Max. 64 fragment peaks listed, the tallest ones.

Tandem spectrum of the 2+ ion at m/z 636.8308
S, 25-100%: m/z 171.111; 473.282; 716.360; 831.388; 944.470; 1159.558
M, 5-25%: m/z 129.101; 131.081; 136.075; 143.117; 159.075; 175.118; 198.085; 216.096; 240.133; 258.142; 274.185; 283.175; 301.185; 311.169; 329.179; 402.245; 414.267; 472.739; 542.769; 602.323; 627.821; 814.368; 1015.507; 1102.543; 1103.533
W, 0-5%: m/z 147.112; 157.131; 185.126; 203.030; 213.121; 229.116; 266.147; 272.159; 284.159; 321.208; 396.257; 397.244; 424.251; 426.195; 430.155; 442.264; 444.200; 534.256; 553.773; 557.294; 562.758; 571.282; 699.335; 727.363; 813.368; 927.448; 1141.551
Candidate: IGSALDNEAQVR
Confidence: confident
Modifications: none; Calculated mass: 1271.6470 Da; Precursor error: +0.1 ppm; Share of listed intensity explained: 89%; Observed mass: 1271.647 Da
Fragment matches: 175.118 = y(1), 274.185 = y(2), 402.245 = y(3), 473.282 = y(4), 602.323 = y(5), 716.360 = y(6), 831.388 = y(7), 944.470 = y(8), 472.739 = y(8)^2+, 1015.507 = y(9), 1102.543 = y(10), 1159.558 = y(11), 171.111 = b(2), 258.142 = b(3), 329.179 = b(4), 442.264 = b(5), 699.335 = y(6)-17, 814.368 = y(7)-17, 927.448 = y(8)-17, 542.769 = y(10)-18^2+, 1141.551 = y(11)-18, 571.282 = y(11)-18^2+, 240.133 = b(3)-18, 311.169 = b(4)-18, 424.251 = b(5)-18, 143.117 = a(2), 301.185 = a(4), 414.267 = a(5), 627.821 = prec-18^2+, 131.081 = internal-SA-28, 157.131 = internal-AL-28, 159.075 = internal-SA, 185.126 = internal-AL, 198.085 = internal-GSA-18, 216.096 = internal-GSA, 229.116 = internal-LD, 272.159 = internal-SAL, 430.155 = internal-DNEA

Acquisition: Digestion was done with trypsin. MS/MS on Orbitrap Exploris 480, fragmentation by HCD.